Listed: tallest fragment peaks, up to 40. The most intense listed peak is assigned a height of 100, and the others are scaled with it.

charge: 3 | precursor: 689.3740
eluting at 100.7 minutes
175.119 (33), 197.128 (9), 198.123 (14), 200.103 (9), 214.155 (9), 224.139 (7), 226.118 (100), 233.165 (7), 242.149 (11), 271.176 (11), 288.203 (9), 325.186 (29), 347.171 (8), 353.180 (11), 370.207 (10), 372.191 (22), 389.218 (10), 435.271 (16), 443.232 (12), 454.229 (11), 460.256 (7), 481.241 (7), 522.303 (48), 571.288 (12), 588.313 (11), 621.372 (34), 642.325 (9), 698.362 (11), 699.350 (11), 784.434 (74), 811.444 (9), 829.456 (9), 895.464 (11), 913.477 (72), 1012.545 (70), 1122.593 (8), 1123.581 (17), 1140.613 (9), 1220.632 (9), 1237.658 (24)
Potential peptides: {"QLFAQAGLPQVEYVSFIR": "99%"}
Formula: C97H148N24O26
Backbone bonds with an ion: 14 of 17
Source protein: D-alanine--D-alanine ligase (ddl, A0A0B6ABZ2)
Taxon: Priestia megaterium
Measured neutral mass: 2065.100 Da
Peak identities: PQ internal at 226.118, y(6) at 784.434, y(7) at 913.477, y(8) at 1012.545, y(4) at 522.303, y(5) at 621.372, y(1) at 175.119, PQV internal at 325.186, y(10) at 1237.658, b(3)-NH3 at 372.191, y(9)-NH3 at 1123.581, y(3) at 435.271, PQ-CO internal at 198.123, b(5)-NH3 at 571.288, b(4)-NH3 at 443.232, b(7)-NH3 at 699.350, PQVE internal at 454.229, y(2)-NH3 at 271.176, b(7)-H2O at 698.362, y(7)-H2O at 895.464, b(2) at 242.149, b(5) at 588.313, QAGL internal at 370.207, b(3) at 389.218, AQ internal at 200.103, b(8)-H2O at 811.444, b(6)-NH3 at 642.325, y(2) at 288.203, b(8) at 829.456, a(2) at 214.155, y(10)-NH3 at 1220.632, y(9) at 1140.613, FAQ internal at 347.171, y(9)-H2O at 1122.593, b(2)-H2O at 224.139, b(4) at 460.256

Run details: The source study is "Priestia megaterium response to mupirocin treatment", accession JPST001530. The biological material was derived from Priestia megaterium NBRC 15308 = ATCC 14581. Sample details: strain: NBRC 15308 (ATCC 14581). The proteins were cleaved with trypsin. Recorded on Q Exactive.